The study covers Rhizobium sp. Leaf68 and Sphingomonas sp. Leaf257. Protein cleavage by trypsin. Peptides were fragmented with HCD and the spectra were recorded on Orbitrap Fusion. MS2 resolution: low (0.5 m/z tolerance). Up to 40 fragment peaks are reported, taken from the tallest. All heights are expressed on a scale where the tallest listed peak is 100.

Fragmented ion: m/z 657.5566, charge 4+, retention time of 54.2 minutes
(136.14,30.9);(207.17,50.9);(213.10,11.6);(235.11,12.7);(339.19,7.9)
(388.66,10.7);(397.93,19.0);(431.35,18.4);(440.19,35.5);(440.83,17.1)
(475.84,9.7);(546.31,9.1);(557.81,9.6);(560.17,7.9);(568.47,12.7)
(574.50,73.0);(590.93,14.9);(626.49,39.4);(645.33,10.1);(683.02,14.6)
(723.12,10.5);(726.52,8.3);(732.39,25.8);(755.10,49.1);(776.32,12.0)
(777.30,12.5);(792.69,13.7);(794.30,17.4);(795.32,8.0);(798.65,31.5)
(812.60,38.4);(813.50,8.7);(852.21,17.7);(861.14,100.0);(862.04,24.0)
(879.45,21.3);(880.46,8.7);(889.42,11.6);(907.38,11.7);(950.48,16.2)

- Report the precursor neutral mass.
  M = (m/z − 1.00728) × 4 = 2626.197 Da.

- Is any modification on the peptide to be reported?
  Yes, oxidation on M3.

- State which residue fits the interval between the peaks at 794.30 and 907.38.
  The separation is 113.08, consistent with leucine or isoleucine (L/I) at residue mass 113.08.

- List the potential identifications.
  AYM[+15.9949]TSHSIPDGSIATEAFGEQRDK (prob. 99%)

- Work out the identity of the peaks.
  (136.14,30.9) [Imm-Y];(207.17,50.9) [a2];(213.10,11.6) [?];(235.11,12.7) [b2];(339.19,7.9) [?]
(388.66,10.7) [?];(397.93,19.0) [b7^2];(431.35,18.4) [?];(440.19,35.5) [y7^2];(440.83,17.1) [?]
(475.84,9.7) [y8^2];(546.31,9.1) [y4];(557.81,9.6) [?];(560.17,7.9) [b10^2];(568.47,12.7) [?]
(574.50,73.0) [y16^3];(590.93,14.9) [y10^2];(626.49,39.4) [y11^2];(645.33,10.1) [?];(683.02,14.6) [y12^2]
(723.12,10.5) [?];(726.52,8.3) [y13^2];(732.39,25.8) [y6];(755.10,49.1) [y14^2];(776.32,12.0) [b7-H2O]
(777.30,12.5) [?];(792.69,13.7) [?];(794.30,17.4) [b7];(795.32,8.0) [b7 iso1];(798.65,31.5) [y22^3]
(812.60,38.4) [y15^2];(813.50,8.7) [?];(852.21,17.7) [?];(861.14,100.0) [y16^2];(862.04,24.0) [?]
(879.45,21.3) [y7];(880.46,8.7) [y7 iso1];(889.42,11.6) [b8-H2O];(907.38,11.7) [b8];(950.48,16.2) [y8]

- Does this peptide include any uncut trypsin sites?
  Missed cleavages: 1; C-terminal to R22.

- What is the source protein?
  OmpA family protein (N4G62_03365, A0ABU5LM94, Sphingomonas sanguinis), residues 325 to 348.

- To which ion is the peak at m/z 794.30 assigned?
  The signal at m/z 794.30 corresponds to b7, namely the first 7 residues (AYMTSHS), charge 1+.